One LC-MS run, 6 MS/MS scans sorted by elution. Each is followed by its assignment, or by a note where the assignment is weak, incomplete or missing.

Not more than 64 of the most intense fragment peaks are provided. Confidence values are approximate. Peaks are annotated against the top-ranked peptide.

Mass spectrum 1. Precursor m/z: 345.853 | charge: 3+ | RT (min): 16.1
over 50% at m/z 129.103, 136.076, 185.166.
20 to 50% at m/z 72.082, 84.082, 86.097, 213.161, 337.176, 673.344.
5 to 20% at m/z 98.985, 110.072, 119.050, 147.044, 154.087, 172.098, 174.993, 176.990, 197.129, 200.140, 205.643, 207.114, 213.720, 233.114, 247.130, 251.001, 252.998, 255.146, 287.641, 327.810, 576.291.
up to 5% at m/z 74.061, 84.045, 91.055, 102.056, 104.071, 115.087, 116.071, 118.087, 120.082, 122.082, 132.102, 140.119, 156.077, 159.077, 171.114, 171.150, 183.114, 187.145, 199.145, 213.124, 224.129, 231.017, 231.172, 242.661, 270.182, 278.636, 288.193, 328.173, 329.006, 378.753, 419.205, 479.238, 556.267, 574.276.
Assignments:
* 118.087 = y1 +V
* 255.146 = y2 +H
* 479.238 = y4 +SH
* 576.291 = y5 +P
* 673.344 = y6 +P
* 337.176 = y6++
* 328.173 = y6-H2O++
* 207.114 = a2
* 419.205 = internal PPSH
* 556.267 = internal PPSHH
* 72.082 = immonium V
* 84.082 = immonium K-NH3
* 110.072 = immonium H
* 136.076 = immonium Y
Likeliest peptide: YAKPPSHHV - highly likely, 95%
Species: Homo sapiens; Neutral mass: 1034.537 Da; Order not fixed by the main ion series: Y1-K3, S6-H7

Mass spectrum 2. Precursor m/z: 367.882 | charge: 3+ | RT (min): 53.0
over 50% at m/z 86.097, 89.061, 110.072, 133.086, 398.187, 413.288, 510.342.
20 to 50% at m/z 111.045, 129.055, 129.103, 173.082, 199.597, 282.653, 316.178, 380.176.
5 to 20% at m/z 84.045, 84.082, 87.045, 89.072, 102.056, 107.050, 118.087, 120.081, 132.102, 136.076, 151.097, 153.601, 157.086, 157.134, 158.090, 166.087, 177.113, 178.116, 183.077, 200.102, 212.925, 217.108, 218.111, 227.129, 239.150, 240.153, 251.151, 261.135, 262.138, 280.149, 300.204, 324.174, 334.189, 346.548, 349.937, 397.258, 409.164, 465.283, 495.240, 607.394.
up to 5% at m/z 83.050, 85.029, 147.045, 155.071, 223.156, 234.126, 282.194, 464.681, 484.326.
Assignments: -
Likeliest peptide: unassigned
Neutral mass: 1100.624 Da

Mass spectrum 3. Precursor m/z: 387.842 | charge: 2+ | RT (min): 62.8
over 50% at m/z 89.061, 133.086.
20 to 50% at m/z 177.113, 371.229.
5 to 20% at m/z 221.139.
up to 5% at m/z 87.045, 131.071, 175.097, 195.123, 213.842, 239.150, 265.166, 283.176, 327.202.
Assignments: -
Likeliest peptide: none found
Neutral mass: 773.669 Da

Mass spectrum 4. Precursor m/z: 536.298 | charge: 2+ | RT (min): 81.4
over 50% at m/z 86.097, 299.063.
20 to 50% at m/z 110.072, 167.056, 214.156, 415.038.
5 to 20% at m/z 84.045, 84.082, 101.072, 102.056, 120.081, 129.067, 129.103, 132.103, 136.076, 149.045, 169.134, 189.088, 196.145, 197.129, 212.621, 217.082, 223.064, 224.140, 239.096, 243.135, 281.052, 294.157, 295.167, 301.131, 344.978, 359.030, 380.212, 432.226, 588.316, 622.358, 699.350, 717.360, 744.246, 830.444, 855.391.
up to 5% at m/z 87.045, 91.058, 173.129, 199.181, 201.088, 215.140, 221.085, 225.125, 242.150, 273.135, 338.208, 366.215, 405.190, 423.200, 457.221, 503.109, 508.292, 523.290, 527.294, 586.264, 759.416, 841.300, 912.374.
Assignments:
* 132.103 = y1 +L
* 295.167 = y2 +Y
* 432.226 = y3 +H
* 588.316 = y5 +GV
* 717.360 = y6 +E
* 830.444 = y7 +L
* 242.150 = b2 +QI
* 699.350 = y6-H2O
* 224.140 = b2-H2O
* 225.125 = b2-NH3
* 338.208 = b3-NH3
* 523.290 = b5-H2O
* 622.358 = b6-H2O
* 759.416 = b7-H2O
* 380.212 = b7-H2O++
* 101.072 = a1
* 214.156 = a2
* 527.294 = parent-H2O++
* 294.157 = internal GVH
* 423.200 = internal EGVH
* 457.221 = internal GVHY
* 84.045 = immonium E-H2O
* 86.097 = immonium L/I
* 102.056 = immonium E
* 110.072 = immonium H
* 136.076 = immonium Y
Likeliest peptide: QILEGVHYL - almost certain, 98%
Species: Homo sapiens; Neutral mass: 1070.581 Da; Order not fixed by the main ion series: Q1-I2, G5-V6

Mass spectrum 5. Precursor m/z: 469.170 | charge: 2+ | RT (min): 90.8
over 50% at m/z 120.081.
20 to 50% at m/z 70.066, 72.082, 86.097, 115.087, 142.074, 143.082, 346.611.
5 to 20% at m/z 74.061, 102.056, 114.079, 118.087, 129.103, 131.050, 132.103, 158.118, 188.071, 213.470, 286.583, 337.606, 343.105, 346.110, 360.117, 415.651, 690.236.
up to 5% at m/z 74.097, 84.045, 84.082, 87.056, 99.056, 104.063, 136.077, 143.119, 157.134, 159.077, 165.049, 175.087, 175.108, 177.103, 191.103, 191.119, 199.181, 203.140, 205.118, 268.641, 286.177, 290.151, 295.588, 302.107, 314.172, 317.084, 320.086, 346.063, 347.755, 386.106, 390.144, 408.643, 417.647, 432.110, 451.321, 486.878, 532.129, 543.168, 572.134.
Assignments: -
Likeliest peptide: unknown
Neutral mass: 936.325 Da

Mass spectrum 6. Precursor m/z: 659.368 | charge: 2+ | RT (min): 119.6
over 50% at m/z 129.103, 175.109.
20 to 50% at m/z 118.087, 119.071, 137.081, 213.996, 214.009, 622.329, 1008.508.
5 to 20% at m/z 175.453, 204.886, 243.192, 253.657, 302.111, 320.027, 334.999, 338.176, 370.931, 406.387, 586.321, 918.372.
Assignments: -
Likeliest peptide: no confident match
Neutral mass: 1316.721 Da

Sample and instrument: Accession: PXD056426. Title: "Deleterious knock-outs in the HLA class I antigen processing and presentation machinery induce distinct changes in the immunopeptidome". The sample under study is from Homo sapiens. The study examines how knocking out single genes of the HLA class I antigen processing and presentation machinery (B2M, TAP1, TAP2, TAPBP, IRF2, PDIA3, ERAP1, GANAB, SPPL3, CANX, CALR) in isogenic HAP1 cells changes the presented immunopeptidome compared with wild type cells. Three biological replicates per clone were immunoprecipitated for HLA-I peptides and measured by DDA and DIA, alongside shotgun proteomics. Sample conditions: strain: HAP1; material: cultured cells; extract: HLA class I immunopeptides (W6/32 immunoprecipitation). No protease was used to prepare these peptides. Spectra from Q Exactive HF, fragmentation method HCD.